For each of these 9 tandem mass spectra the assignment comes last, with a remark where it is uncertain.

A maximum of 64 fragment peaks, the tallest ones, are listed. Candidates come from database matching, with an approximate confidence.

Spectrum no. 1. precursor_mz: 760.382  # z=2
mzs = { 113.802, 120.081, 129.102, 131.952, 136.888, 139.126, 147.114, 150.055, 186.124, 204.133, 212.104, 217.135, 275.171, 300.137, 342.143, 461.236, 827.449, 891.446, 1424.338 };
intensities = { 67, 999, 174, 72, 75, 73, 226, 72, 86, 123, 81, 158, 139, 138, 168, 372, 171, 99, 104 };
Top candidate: NPFGNVGLLM(ox)GEAGK, 0.90
Assigned peaks:
ion	m/z
imm. F	120.08
y1-H2O	129.10
y1	147.11
y2-H2O	186.12
y2	204.13
b2	212.10
y3	275.17
b3-NH3	342.14
y5	461.24
y9	891.45

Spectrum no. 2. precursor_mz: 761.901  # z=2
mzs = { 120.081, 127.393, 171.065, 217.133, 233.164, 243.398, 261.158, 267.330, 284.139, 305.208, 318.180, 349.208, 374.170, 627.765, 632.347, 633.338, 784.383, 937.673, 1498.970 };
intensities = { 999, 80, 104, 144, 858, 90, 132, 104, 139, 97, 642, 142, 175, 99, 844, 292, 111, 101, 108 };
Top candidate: LFGLSPFEPWTTK, 0.90
Assigned peaks:
ion	m/z
imm. F	120.08
a2	233.16
b2	261.16
internal PW	284.14
b3	318.18
y3	349.21
internal PFE	374.17
y5	632.35

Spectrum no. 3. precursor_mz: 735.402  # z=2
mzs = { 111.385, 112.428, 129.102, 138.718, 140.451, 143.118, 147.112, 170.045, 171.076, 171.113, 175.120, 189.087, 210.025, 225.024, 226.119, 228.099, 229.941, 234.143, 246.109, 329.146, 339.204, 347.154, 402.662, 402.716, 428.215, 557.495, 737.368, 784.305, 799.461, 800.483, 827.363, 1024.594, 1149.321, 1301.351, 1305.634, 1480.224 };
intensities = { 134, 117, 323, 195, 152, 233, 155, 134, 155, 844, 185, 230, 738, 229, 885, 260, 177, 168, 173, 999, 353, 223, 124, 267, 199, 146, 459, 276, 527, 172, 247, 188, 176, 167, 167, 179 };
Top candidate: TSGTVPQPQLLNSK, 0.99
Assigned peaks:
ion	m/z
y1-H2O	129.10
y1	147.11
b2-H2O	171.08
b2	189.09
b3-H2O	228.10
y2	234.14
b3	246.11
b4-H2O	329.15
internal PQL	339.20
b4	347.15
b5-H2O	428.22
y7	799.46

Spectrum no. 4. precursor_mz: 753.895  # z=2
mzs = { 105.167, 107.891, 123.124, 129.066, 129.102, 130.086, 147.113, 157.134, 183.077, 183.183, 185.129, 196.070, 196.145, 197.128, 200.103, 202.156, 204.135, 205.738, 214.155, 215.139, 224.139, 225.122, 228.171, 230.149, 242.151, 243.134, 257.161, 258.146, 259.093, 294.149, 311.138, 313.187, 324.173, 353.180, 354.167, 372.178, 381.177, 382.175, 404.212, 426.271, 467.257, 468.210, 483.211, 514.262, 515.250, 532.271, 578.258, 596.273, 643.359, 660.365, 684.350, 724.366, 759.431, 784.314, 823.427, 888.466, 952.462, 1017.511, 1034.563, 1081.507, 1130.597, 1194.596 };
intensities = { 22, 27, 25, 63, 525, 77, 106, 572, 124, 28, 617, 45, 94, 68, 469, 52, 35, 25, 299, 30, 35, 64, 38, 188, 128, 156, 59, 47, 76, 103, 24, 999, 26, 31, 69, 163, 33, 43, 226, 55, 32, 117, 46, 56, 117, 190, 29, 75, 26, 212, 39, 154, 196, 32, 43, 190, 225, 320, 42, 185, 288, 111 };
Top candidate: IAQLEEVKQSSM(ox)K, 0.99
Assigned peaks:
ion	m/z
y1-H2O	129.10
y1-NH3	130.09
y1	147.11
a2	157.13
b2	185.13
internal AQ	200.10
internal QL-CO	214.16
internal LE-CO	215.14
internal LE-H2O	225.12
internal VK	228.17
y2-CH4SO	230.15
internal QL	242.15
internal LE	243.13
internal KQ	257.16
internal EE	259.09
y2	294.15
b3	313.19
y6-NH3++	354.17
internal LEE	372.18
y3	381.18
y4-CH4SO	404.21
b4	426.27
y4	468.21
y5-CH4SO	532.27
y5-H2O	578.26
y5	596.27
y6-CH4SO	660.37
b6	684.35
y6	724.37
y7-CH4SO	759.43
y7	823.43
y8	952.46
y9-CH4SO	1017.51
y9	1081.51
y10-CH4SO	1130.60
y10	1194.60

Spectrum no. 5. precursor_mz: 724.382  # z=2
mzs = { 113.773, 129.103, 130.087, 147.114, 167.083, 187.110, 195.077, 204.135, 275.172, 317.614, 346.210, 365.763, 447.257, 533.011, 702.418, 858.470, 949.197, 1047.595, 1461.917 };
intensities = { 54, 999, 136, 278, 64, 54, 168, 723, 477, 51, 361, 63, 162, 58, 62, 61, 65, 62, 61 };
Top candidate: QM(ox)KNEVAALTAAGK, 0.90
Assigned peaks:
ion	m/z
y1-H2O	129.10
y1-NH3	130.09
y1	147.11
y2-NH3	187.11
y2	204.14
y3	275.17
y4	346.21
y5	447.26
y8	702.42

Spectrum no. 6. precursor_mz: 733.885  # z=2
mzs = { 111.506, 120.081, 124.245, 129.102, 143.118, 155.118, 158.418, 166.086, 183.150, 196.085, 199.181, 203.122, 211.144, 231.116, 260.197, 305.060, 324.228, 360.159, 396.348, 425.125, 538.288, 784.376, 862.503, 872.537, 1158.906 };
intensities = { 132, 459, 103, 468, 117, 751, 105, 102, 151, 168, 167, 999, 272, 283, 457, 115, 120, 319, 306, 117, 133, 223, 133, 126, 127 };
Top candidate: VMEVM(ox)PLIYDLK, 0.90
Assigned peaks:
ion	m/z
y1-H2O	129.10
a2	203.12
b2	231.12
y2	260.20
internal PLI	324.23
b3	360.16
y4	538.29

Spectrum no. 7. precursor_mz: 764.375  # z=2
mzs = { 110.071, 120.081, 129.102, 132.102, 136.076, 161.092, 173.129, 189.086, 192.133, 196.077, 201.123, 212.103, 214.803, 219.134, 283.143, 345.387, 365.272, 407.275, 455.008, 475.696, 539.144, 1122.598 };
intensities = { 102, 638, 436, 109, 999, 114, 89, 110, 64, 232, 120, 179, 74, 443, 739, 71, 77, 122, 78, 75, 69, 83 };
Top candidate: unidentified

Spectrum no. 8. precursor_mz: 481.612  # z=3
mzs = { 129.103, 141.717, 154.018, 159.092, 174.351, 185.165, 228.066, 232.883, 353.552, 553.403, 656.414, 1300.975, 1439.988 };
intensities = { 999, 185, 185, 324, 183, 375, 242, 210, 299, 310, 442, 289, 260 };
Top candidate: KKSVGRPPGPYTR, 0.45; or something else, 0.55
Assigned peaks:
ion	m/z
b2++	129.10
b6	656.41

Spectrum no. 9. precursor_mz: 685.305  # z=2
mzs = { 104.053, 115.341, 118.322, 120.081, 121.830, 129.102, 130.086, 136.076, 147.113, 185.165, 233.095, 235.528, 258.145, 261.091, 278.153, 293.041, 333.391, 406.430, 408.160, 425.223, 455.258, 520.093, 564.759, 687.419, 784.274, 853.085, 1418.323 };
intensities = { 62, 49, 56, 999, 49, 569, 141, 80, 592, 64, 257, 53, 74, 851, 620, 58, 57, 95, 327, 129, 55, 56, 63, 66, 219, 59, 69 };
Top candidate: no reliable match

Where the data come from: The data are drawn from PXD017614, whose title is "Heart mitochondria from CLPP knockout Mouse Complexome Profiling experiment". Source species: Mus musculus. The enzyme used for digestion was trypsin. Instrument | Q Exactive. Note that fragments of known charge are reported as if singly charged.